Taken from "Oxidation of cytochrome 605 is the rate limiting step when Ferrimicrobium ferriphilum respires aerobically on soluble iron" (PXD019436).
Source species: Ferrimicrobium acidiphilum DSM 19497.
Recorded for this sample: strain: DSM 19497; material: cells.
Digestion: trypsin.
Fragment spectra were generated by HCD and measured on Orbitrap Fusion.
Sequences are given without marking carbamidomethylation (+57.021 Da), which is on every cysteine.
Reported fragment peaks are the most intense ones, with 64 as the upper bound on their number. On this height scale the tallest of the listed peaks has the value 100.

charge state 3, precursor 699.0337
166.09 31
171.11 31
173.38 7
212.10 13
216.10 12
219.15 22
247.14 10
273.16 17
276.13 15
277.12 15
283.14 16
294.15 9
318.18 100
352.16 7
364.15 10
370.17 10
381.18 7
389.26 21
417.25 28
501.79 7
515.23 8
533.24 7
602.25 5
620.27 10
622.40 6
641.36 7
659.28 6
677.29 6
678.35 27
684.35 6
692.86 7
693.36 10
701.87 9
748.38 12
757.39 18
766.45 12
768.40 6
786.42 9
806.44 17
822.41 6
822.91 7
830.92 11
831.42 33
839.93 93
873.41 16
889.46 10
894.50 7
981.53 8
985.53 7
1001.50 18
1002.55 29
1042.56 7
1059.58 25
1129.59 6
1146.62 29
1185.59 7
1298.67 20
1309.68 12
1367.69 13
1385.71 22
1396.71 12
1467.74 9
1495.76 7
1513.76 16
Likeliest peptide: AVFVPNASYSGPVKPSLSQF
Probability: 99%
Modified residues: none
Molecular formula: C98H147N23O28
Precursor error: +0.3 ppm
Intensity explained: 73%
Backbone bonds with an ion: 14 of 19
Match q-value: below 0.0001
Observed mass: 2094.079 Da
Ions assigned:
166.09,y1
171.11,b2
212.10,internal PN
216.10,internal SQ
219.15,internal VF-CO
247.14,internal VF
276.13,y2-H2O
277.12,y2-NH3
283.14,internal PNA
294.15,y2
318.18,b3
364.15,y3-NH3
370.17,internal PNAS
381.18,y3
389.26,a4
417.25,b4
501.79,y9²⁺
533.24,internal PNASY
620.27,internal PNASYS
622.40,internal PVKPSL
678.35,y6
693.36,p-NH3³⁺
768.40,b8-H2O
786.42,b8
806.44,y7
830.92,y16-H2O²⁺
831.42,y16-NH3²⁺
839.93,y16²⁺
889.46,y17²⁺
985.53,y9-NH3
1002.55,y9
1042.56,y10-NH3
1059.58,y10
1129.59,y11-NH3
1146.62,y11
1309.68,y12
1396.71,y13
1467.74,y14